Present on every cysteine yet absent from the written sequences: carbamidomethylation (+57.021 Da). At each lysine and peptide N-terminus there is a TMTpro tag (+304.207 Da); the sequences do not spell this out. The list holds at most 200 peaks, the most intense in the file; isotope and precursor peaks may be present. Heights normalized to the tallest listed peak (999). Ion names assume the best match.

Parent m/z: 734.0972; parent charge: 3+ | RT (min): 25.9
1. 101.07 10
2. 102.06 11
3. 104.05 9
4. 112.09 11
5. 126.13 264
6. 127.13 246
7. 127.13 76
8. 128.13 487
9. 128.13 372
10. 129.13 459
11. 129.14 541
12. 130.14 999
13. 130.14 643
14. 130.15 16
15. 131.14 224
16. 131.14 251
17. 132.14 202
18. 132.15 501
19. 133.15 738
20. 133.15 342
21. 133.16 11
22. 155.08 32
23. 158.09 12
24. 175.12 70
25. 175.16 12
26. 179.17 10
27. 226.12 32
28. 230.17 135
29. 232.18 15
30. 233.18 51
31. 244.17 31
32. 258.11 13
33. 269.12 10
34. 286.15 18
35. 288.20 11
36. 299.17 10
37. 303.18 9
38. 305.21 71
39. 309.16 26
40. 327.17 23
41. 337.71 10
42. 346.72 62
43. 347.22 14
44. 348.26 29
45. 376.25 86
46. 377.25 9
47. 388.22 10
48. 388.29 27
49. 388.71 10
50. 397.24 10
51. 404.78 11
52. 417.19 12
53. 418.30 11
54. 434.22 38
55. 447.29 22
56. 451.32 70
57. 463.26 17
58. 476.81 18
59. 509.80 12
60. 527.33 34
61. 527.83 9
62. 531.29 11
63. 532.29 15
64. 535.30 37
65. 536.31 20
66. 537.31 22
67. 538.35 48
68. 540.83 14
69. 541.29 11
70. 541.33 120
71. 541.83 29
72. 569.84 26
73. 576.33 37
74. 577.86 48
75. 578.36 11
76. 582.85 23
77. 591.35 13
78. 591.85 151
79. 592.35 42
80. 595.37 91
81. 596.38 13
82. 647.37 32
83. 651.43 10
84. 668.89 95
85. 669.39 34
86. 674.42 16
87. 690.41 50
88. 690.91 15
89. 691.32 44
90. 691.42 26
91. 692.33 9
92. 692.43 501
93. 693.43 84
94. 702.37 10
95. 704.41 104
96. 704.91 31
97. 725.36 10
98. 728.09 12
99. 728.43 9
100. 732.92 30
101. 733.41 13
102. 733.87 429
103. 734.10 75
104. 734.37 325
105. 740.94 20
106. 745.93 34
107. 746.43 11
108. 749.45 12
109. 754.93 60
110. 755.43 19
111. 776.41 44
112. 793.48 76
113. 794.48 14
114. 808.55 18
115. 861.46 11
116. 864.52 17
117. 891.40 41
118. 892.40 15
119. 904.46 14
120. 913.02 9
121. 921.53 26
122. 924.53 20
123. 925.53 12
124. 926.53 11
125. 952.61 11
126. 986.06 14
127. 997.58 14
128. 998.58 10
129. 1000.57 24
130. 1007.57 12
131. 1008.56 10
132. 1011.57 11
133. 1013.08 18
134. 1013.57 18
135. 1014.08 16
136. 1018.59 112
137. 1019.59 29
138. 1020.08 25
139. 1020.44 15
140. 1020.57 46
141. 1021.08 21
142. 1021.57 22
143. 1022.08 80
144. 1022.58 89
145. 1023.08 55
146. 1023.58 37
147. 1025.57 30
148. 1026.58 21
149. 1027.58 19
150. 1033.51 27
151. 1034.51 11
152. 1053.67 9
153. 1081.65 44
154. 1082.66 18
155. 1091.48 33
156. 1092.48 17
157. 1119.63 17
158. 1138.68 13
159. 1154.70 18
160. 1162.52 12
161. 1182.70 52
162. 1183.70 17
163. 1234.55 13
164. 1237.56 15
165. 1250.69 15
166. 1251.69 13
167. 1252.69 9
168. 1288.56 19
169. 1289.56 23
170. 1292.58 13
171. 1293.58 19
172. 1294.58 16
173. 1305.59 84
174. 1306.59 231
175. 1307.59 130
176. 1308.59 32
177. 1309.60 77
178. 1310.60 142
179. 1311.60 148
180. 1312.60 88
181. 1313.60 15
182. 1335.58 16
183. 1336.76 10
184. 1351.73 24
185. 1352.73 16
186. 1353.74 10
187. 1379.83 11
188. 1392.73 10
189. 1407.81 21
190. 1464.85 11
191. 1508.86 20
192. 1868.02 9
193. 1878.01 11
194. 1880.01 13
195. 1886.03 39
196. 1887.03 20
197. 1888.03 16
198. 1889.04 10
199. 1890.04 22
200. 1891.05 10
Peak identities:
130.14 tag reporter
133.15 tag reporter
130.14 tag reporter
129.14 tag reporter
692.43 y4
132.15 tag reporter
128.13 tag reporter
129.13 tag reporter
128.13 tag reporter
133.15 tag reporter
126.13 tag reporter
131.14 tag reporter
127.13 tag reporter
131.14 tag reporter
132.14 tag reporter
591.85 b6++
541.33 b5++
1018.59 y8
704.41 b9++
668.89 b8++
595.37 y3
376.25 b1
693.43 y4 isotope
793.48 y5
127.13 tag reporter
734.10 precursor+++
305.21 tag ion
451.32 y1
346.72 y4++
754.93 b10++
1182.70 b6
538.35 y2
1081.65 b5
592.35 b6++ isotope
745.93 b10-H2O++
669.39 b8++ isotope
226.12 internal PGA
155.08 internal PG
704.91 b9++ isotope
541.83 b5++ isotope
348.26 a1
1019.59 y8 isotope
921.53 y7
1000.57 y8-H2O
327.17 internal TPGA
582.85 b6-H2O++
1407.81 b9
1508.86 b10
755.43 b10++ isotope
1154.70 a6
808.55 b2
476.81 b4++
1082.66 b5 isotope
1183.70 b6 isotope
864.52 y6
1119.63 y9
674.42 y4-H2O
130.15 tag reporter
347.22 y4++ isotope
794.48 y5 isotope
596.38 y3 isotope
728.09 precursor-H2O+++
509.80 y8++
404.78 b2++
102.06 Imm-E
746.43 b10-H2O++ isotope
133.16 tag reporter
952.61 b4
1392.73 y12
397.24 y5++
337.71 y4-H2O++
377.25 b1 isotope
913.02 y13++
728.43 precursor-H2O+++ isotope
Peptide: AKGSETPGATPGSK
Certainty: secure, 99%
Theoretical neutral mass: 2199.2681 Da | Mass error: +0.8 ppm | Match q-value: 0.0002 | Species: Homo sapiens | Residues whose order the peaks leave open: G3-S4

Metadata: Sample details: organism: Homo sapiens; influenza A virus; strain: A549; material: cells; fraction: F13. Digestion enzyme: trypsin. Peptides were fragmented with HCD.